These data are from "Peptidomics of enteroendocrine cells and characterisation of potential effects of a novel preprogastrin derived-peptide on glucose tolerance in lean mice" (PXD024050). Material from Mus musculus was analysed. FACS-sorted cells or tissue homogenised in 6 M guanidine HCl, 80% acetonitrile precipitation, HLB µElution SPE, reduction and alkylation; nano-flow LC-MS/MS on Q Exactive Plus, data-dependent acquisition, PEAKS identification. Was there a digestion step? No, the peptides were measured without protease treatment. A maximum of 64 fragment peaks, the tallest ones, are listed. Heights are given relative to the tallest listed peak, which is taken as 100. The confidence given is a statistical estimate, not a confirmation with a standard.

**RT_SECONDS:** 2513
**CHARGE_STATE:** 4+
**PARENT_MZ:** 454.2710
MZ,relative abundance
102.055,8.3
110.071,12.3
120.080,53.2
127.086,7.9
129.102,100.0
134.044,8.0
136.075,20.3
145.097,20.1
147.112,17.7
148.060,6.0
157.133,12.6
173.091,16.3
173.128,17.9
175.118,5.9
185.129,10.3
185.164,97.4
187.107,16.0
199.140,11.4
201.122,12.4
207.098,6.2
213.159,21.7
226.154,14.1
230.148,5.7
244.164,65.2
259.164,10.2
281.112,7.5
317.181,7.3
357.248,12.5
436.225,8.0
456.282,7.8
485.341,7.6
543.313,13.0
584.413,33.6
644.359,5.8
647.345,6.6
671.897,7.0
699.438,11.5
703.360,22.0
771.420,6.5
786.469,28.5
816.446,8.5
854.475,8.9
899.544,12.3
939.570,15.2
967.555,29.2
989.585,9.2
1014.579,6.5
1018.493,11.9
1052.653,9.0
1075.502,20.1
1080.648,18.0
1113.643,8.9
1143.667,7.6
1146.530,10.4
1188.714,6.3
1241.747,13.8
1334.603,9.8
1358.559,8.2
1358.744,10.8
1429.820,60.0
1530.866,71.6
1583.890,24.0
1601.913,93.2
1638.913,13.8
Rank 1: VIATSTKVDISDVKIPK
Estimated probability: 0.99
Close rivals: nothing close
Modified residues: none
Molecular formula: C81H144N20O26
Monoisotopic mass: 1813.0561 Da
Error: -0.6 ppm
Explained intensity: 65%
Backbone bonds with an ion: 15 of 16
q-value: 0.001
From protein: Large ribosomal subunit protein eL6 (Rpl6, P47911)
Position in protein: 202-218
Organism: Mus musculus
Labelled peaks: 129.10 y1-H2O; 145.10 int(AT-CO); 147.11 y1; 157.13 int(IA-CO); 173.09 int(AT); 173.13 int(IS-CO); 185.13 int(IA); 185.16 a2; 201.12 int(IS); 213.16 b2; 226.15 y2-H2O; 230.15 int(TK); 244.16 y2; 317.18 int(STK); 357.25 y3; 456.28 int(KVDI); 485.34 y4; 584.41 y5; 671.90 y12++; 699.44 y6; 786.47 y7; 899.54 y8; 1014.58 y9; 1113.64 y10; 1241.75 y11; 1429.82 y13; 1530.87 y14; 1583.89 y15-H2O; 1601.91 y15